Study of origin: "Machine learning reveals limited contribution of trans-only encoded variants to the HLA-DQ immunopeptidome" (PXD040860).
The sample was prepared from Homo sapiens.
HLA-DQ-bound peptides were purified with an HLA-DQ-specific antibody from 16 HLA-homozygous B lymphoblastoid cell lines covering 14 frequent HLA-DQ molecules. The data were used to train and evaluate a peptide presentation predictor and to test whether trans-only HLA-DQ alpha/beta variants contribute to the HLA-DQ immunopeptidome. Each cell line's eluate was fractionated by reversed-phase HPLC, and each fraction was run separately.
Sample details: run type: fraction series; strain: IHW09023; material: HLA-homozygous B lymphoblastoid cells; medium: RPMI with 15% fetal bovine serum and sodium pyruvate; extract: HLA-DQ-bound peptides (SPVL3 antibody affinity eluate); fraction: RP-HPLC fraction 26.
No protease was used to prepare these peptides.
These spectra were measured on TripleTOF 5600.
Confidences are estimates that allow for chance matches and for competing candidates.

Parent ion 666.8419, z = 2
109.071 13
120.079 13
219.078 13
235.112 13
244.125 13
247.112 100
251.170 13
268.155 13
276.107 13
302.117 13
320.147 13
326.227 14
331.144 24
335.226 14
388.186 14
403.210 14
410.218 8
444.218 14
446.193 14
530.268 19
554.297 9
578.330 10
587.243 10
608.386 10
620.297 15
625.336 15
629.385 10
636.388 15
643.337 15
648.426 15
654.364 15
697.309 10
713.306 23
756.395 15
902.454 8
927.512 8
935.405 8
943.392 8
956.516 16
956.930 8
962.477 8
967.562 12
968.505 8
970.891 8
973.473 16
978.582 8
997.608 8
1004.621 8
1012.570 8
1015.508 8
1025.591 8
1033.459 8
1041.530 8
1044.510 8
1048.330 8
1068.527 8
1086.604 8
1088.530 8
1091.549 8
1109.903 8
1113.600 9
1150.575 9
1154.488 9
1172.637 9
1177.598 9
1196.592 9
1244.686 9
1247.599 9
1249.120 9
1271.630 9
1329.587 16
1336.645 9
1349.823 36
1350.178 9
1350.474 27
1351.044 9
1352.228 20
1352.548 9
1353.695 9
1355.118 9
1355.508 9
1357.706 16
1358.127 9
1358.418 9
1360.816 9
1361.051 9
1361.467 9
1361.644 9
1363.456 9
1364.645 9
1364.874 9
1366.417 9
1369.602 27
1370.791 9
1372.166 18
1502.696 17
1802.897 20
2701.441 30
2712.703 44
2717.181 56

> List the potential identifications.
{"M[+15.9949]ATPLLMQALPM": 0.99}

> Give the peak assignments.
219.078 b2, 247.112 y2, 302.117 b3-H2O, 530.268 b5, 625.336 b6-H2O, 643.337 b6, 756.395 b7-H2O, 902.454 b8, 973.473 b9, 1068.527 b10-H2O, 1086.604 b10